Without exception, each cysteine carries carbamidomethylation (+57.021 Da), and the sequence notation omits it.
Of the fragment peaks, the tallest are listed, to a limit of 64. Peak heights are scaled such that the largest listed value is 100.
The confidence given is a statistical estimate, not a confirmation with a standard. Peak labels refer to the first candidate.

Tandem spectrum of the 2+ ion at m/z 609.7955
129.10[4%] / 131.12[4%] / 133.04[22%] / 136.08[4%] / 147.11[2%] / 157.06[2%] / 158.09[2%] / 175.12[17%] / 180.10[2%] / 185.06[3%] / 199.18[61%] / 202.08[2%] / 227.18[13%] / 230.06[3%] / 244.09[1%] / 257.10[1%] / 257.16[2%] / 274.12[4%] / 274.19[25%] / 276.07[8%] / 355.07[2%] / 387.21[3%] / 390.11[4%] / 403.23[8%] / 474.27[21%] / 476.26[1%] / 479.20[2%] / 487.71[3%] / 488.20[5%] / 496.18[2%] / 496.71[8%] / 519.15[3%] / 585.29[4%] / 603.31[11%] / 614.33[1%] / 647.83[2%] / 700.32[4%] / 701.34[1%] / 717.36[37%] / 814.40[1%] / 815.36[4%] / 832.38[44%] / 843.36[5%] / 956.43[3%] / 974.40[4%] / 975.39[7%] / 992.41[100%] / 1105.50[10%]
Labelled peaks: 175.12 [y1 +R], 274.19 [y2 +V], 403.23 [y3 +E], 474.27 [y4 +A], 603.31 [y5 +E], 717.36 [y6 +N], 832.38 [y7 +D], 992.41 [y8 +C], 496.71 [y8^2], 1105.50 [y9 +L], 227.18 [b2 +LL], 387.21 [b3 +C], 158.09 [y1-NH3], 257.16 [y2-NH3], 700.32 [y6-NH3], 815.36 [y7-NH3], 974.40 [y8-H2O], 975.39 [y8-NH3], 487.71 [y8-H2O^2], 488.20 [y8-NH3^2], 199.18 [a2], 244.09 [internal NE], 274.12 [internal LC], 276.07 [internal CD], 390.11 [internal CDN], 519.15 [internal CDNE], 133.04 [imm C(cam)]
Candidates, best first: {"LLCDNEAEVR": "confident"}
Modified residues: only the fixed ones | Formula: C49H83N15O19S | Bond coverage: 9 of 9 | Precursor neutral mass: 1217.576 Da

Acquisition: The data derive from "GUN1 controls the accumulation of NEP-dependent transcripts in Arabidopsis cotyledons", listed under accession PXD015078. The sample analysed here came from Arabidopsis thaliana. Sample details: strain: Col-0; genotype: wild type; material: seedlings (cotyledons); treatment: none (no lincomycin); time: 6 days after sowing; extract: soluble protein fraction. The protease here was trypsin. Measured on Q Exactive.